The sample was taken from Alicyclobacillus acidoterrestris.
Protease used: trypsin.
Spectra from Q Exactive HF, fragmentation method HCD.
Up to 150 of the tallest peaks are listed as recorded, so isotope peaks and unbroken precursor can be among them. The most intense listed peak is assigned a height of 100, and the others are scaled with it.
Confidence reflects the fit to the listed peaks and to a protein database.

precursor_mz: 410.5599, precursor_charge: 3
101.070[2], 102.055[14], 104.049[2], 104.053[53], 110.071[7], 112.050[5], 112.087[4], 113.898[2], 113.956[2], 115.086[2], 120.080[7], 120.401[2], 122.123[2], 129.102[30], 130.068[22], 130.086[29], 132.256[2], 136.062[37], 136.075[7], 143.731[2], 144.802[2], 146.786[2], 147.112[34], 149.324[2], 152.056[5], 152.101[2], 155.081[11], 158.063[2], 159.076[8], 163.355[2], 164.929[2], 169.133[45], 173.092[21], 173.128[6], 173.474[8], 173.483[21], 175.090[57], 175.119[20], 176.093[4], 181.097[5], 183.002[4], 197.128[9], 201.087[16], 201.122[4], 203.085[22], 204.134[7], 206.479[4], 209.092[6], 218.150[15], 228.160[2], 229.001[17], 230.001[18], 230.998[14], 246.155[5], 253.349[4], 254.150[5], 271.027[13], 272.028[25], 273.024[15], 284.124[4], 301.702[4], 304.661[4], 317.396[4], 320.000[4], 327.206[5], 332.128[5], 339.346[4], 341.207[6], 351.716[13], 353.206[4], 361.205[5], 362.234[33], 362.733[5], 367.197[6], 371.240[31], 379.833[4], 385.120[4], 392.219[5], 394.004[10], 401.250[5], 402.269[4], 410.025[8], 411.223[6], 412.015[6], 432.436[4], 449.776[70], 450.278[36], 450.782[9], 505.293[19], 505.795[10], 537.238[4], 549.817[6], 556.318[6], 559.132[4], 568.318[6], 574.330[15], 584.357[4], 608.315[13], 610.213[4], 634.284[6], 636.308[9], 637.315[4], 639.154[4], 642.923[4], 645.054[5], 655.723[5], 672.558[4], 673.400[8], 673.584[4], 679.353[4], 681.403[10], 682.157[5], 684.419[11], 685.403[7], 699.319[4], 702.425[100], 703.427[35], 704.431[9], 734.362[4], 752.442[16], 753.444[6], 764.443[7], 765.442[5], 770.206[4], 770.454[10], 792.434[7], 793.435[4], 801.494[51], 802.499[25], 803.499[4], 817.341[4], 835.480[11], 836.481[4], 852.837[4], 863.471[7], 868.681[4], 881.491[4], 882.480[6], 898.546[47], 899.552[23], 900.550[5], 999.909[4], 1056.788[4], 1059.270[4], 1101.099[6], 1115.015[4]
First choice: MAEPVGSRALAK (prob. 0.99)
Modifications: none | Elemental formula: C52H92N16O16S | Calculated mass: 1228.6598 Da | Error: -1.6 ppm | Protein's organism: Alicyclobacillus acidoterrestris
Interpreted peaks:
- y7, 702.425
- y9(2+), 449.776
- a2, 175.090
- imm. M, 104.053
- y8, 801.494
- y9, 898.546
- internal-PV-CO, 169.133
- y9(2+) 13C, 450.278
- y7 13C, 703.427
- y1, 147.112
- y1-H2O, 129.102
- y1-NH3, 130.086
- y8 13C, 802.499
- y9 13C, 899.552
- b2, 203.085
- internal-AE-CO, 173.092
- y10-H2O(2+), 505.293
- internal-AE, 201.087
- y2, 218.150
- imm. E, 102.055
- y7(2+), 351.716
- y7-H2O, 684.419
- y10-H2O(2+) 13C, 505.795
- internal-PV, 197.128
- y9(2+) 13C2, 450.782
- y7 13C2, 704.431
- y7-NH3, 685.403
- y11(2+), 549.817
- internal-PVGSRA, 568.318
- y9 13C2, 900.550
- y8(2+), 401.250
- b3, 332.128
- internal-PVG, 254.150
- y8 13C2, 803.499
- y2-NH3, 201.122
- a2 13C, 176.093
- imm. R-NH3, 112.087
- y4, 402.269